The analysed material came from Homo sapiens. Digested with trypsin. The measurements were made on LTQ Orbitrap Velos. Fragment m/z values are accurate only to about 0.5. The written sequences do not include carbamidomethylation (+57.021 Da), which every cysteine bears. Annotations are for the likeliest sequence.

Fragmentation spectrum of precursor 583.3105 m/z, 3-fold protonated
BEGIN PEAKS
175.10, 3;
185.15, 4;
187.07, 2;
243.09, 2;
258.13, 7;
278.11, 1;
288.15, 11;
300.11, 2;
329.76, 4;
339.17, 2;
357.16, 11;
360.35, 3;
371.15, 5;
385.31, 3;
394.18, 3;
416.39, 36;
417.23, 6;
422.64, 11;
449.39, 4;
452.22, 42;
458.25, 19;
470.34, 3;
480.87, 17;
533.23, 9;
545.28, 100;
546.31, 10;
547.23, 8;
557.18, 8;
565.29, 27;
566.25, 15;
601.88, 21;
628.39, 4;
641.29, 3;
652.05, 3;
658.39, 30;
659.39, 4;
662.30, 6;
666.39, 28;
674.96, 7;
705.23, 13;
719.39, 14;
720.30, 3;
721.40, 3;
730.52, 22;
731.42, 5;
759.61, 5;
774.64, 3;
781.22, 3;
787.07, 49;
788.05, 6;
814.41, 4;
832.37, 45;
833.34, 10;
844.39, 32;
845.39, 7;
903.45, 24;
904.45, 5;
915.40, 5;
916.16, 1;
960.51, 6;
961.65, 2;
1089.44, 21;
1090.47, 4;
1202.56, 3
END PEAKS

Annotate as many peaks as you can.
y1 +R: 175.10
y2 +L: 288.15
y6^2: 394.18
b3 +DLQ: 357.16
b7: 832.37
b7^2: 416.39
b9 +EK: 1089.44
b9^2: 545.28
b10 +I: 1202.56
b10^2: 601.88
b11^2 +E: 666.39
b13^2 +EL: 787.07
y5-H2O: 641.29
b7-H2O: 814.41
b7 M+1: 833.34
b9 M+1: 1090.47

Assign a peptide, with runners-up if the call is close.
- DLQYALQEKIEELR	0.98

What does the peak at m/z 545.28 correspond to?
Identity of m/z 545.28: b9^2 - the first 9 residues (DLQYALQEK), charge 2+.